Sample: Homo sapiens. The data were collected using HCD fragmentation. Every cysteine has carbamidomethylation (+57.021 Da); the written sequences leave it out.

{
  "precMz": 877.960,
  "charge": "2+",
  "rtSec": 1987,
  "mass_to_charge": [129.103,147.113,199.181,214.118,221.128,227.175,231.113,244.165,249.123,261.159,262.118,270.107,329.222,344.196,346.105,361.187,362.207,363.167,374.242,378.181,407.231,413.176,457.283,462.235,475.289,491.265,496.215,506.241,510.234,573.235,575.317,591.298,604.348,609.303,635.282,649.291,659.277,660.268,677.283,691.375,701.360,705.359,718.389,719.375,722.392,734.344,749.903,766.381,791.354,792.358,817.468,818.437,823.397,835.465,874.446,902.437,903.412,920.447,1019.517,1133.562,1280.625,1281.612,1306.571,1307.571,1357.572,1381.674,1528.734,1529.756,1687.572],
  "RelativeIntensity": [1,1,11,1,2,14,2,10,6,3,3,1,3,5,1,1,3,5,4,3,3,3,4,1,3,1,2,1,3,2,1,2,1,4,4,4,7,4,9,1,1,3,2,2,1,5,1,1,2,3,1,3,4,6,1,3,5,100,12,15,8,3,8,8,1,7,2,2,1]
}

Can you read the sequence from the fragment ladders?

Charge 2+ and m/z 877.960 put the neutral mass of the precursor at 1753.905 Da.

Beginning at water plus a proton (19.018), read the y ions from the C-terminus:
y1 147.113: +128.095 = K
y2 244.165: +97.052 = P
y3 407.231: +163.066 = Y
y 766.381: +359.150 = an open gap
y 823.397: +57.016 = G
y 920.447: +97.050 = P
y 1019.517: +99.070 = V
y 1133.562: +114.045 = N
y 1280.625: +147.063 = F
y 1381.674: +101.049 = T
y 1528.734: +147.060 = F
Taking the last y ion from MH+ leaves 226.18 = a gap consistent with L/I + L/I

The b-ion series, read from the N-terminus, with a start of 1.007 (one proton):
b2 227.175: +226.168 = a gap consistent with L/I + L/I
b3 374.242: +147.067 = F
b4 475.289: +101.047 = T
b 835.465: +360.176 = an open gap

Combined: [226.168 Da]FTFNVPG[359.150 Da]YPK. These steps give only the mass of each gap.

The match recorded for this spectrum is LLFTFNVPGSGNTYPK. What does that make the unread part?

LL weighs 226.168, for the gap of 226.168.
SGNT weighs 359.144, for the gap of 359.150.
Calculated mass 1753.904 Da; observed 1753.905 Da.

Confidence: 99%
Ion assignments: y9+ = 920.45, y11+ = 1133.56, b2+ = 227.18, y10+ = 1019.52, a2+ = 199.18, y2+ = 244.17, y12+ = 1280.63, y13+ = 1381.67, int FT = 249.12, b7+ = 835.47, y9-NH3+ = 903.41, int LFT-H2O = 344.20, int TFN = 363.17, y8+ = 823.40, b3+ = 374.24, b4-H2O+ = 457.28, b4+ = 475.29, int FTFN = 510.23, b7-NH3+ = 818.44, int LFT = 362.21, y3+ = 407.23, int PGSGN = 413.18, y9-H2O+ = 902.44, int LF = 261.16, int FN = 262.12, int FT-CO = 221.13, b6-NH3+ = 719.38, int FT-H2O = 231.11, y14+ = 1528.73, b6-H2O+ = 718.39, int FNV = 361.19, int TFNV = 462.24, y7+ = 766.38, y1-H2O+ = 129.10, b5-H2O+ = 604.35, y1+ = 147.11, b7-H2O+ = 817.47, int NV = 214.12